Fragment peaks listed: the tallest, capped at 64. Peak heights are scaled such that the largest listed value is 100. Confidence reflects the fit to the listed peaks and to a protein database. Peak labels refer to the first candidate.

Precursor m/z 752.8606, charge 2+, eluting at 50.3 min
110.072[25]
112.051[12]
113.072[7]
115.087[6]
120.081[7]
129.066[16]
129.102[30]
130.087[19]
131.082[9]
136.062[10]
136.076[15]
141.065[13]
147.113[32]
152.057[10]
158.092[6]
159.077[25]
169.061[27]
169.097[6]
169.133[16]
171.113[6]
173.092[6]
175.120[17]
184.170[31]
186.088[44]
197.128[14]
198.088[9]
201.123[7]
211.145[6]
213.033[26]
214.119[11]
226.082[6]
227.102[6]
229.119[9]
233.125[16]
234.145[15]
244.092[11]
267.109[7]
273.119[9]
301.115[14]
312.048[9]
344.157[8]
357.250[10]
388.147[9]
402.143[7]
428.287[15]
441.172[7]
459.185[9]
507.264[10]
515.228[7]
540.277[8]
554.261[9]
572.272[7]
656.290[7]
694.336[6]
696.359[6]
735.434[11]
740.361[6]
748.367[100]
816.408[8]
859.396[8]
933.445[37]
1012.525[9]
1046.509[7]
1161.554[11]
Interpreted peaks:
y1 +K: 147.113
y2 +S: 234.145
y4 +C[+57.0215]L: 507.264
y7 +PGS: 748.367
y9 +GQ: 933.445
y11 +DL: 1161.554
b2 +AS: 159.077
b4 +GQ: 344.157
b5 +D: 459.185
b6 +L: 572.272
y1-H2O: 129.102
y1-NH3: 130.087
y8-NH3: 859.396
b2-H2O: 141.065
b3-H2O: 198.088
b5-H2O: 441.172
b6-H2O: 554.261
a2: 131.082
internal SGQ: 273.119
internal GQD: 301.115
internal SGQD: 388.147
internal PGSC[+57.0215]: 402.143
internal PGSC[+57.0215]L: 515.228
Assignment: ASGQDLGQPGSC[+57.0215]LSK (prob. 0.99)
Molecular formula: C60H101N19O24S; Error: +5.2 ppm; Intensity explained: 45%; Bond coverage: 8 of 14; From protein: Collagen alpha-1(IV) chain (emb-9, P17139); Position in protein: 1572-1586; Organism: Caenorhabditis elegans; Observed mass: 1503.707 Da; Order not shown by the fragments: A1-S2, G3-Q4, G7-Q8, P9-S11, C12-L13

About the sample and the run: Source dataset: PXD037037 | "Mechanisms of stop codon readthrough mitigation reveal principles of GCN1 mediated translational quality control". Organisms in this study: Caenorhabditis elegans and Homo sapiens. Protease for the digest: trypsin. Instrument used: Q Exactive HF. Fragmentation used: HCD.